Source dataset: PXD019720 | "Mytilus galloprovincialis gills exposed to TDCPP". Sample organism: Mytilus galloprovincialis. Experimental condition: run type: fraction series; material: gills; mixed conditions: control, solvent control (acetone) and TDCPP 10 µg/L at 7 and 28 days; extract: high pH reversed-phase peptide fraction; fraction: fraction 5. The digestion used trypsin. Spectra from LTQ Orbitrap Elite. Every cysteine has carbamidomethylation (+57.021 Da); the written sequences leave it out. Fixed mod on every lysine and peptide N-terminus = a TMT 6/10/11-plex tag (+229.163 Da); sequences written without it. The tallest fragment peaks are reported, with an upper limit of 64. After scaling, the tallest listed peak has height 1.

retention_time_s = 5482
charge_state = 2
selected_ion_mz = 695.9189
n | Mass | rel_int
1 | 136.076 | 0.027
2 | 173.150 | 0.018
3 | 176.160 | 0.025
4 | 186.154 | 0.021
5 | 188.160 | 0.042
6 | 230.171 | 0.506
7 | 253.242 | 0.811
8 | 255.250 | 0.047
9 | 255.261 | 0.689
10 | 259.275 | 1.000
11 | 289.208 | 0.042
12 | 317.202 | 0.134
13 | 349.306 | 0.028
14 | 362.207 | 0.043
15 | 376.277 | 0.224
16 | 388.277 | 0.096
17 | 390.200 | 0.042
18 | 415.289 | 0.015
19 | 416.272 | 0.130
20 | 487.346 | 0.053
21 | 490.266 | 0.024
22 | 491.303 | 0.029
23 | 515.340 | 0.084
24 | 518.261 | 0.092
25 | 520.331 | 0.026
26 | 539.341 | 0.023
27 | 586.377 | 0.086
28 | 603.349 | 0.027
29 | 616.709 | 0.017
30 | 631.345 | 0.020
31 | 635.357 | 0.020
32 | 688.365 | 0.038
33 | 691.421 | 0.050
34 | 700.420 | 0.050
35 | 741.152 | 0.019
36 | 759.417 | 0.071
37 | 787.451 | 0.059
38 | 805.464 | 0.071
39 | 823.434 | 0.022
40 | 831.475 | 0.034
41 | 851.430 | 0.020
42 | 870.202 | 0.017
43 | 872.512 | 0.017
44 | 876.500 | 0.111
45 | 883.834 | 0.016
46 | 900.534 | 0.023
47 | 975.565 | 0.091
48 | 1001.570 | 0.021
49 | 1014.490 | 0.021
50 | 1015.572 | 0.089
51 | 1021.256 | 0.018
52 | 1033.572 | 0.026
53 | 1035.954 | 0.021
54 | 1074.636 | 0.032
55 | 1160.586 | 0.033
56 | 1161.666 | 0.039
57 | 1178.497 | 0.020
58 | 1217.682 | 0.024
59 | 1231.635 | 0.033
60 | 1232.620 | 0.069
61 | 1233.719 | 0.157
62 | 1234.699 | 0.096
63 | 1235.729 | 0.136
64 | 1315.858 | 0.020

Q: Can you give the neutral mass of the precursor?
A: The calculation (m/z − 1.00728) × 2 returns 1389.823 Da.

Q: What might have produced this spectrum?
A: SVVANSLDK
Probability: 0.99
Other candidates: n/a

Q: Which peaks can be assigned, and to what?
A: 230.171 [intact tag]; 289.208 [a1+]; 317.202 [b1+]; 376.277 [y1+]; 388.277 [a2+]; 416.272 [b2+]; 487.346 [a3+]; 491.303 [y2+]; 515.340 [b3+]; 586.377 [b4+]; 691.421 [y4+]; 700.420 [b5+]; 787.451 [b6+]; 805.464 [y5+]; 876.500 [y6+]; 900.534 [b7+]; 975.565 [y7+]; 1015.572 [b8+]; 1074.636 [y8+]

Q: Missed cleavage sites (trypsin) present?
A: Zero.